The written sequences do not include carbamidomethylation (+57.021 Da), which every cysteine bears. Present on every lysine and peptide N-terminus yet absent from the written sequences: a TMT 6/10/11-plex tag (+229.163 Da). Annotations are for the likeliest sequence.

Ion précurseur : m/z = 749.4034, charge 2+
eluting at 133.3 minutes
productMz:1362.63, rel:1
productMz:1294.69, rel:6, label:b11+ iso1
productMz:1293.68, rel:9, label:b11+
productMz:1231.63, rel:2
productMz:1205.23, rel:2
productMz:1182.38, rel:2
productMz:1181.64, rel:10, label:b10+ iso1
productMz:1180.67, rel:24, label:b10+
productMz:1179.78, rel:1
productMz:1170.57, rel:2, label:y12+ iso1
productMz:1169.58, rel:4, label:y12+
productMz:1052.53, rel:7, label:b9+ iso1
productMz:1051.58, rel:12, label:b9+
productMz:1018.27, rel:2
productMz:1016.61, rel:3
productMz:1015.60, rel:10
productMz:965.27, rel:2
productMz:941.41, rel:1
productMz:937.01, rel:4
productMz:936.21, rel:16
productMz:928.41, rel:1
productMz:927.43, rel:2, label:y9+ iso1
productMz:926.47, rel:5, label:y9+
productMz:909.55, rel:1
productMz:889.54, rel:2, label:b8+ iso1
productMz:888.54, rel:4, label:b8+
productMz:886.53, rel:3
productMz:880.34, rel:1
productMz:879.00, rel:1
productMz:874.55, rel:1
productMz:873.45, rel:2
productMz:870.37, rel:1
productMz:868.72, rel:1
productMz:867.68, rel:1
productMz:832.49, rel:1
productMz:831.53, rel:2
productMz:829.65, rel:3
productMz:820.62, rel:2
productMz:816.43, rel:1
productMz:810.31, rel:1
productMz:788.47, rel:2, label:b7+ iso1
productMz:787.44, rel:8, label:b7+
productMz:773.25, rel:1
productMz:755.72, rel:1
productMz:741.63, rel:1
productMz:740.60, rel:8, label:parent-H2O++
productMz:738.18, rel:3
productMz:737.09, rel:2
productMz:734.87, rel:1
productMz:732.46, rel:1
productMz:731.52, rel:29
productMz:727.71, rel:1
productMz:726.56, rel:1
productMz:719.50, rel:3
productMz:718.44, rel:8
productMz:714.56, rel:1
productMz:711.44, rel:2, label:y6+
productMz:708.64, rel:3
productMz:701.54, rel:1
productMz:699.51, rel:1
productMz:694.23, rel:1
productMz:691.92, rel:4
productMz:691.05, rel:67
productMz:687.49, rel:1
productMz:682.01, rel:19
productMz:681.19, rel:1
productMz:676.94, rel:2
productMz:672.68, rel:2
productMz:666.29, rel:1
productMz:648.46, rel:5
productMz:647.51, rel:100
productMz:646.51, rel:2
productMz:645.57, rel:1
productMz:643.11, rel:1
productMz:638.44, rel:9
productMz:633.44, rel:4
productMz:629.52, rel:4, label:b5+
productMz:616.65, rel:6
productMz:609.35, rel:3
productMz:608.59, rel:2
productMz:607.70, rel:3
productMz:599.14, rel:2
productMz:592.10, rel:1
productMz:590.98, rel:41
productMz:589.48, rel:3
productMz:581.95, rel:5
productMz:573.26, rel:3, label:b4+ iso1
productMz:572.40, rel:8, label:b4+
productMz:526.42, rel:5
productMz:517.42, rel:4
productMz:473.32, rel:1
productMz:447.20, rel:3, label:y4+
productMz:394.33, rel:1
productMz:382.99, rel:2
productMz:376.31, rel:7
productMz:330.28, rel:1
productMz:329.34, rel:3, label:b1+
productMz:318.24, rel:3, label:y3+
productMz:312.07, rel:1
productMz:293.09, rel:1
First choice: VSGVGGTTYEISV 0.90
PTMs: only the fixed ones
Chemical formula: C63[13C]4H109N14[15N]O23
Explained intensity: 23%

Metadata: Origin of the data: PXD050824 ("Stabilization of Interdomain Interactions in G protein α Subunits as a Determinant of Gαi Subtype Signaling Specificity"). Sample origin: Homo sapiens. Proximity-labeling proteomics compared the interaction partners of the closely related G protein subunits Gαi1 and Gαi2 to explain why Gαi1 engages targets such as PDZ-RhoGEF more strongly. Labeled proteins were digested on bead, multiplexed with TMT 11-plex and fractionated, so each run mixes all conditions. On-bead tryptic digestion of proximity-labeled proteins, TMT 11-plex labeling, high-pH reversed-phase fractionation into eight fractions; nanoLC C18 50 cm, Orbitrap Fusion with multinotch SPS-MS3 quantitation. Protease for the digest: trypsin. Precursors were fragmented using CID; instrument: Orbitrap Fusion. MS2 resolution: low (0.5 m/z tolerance).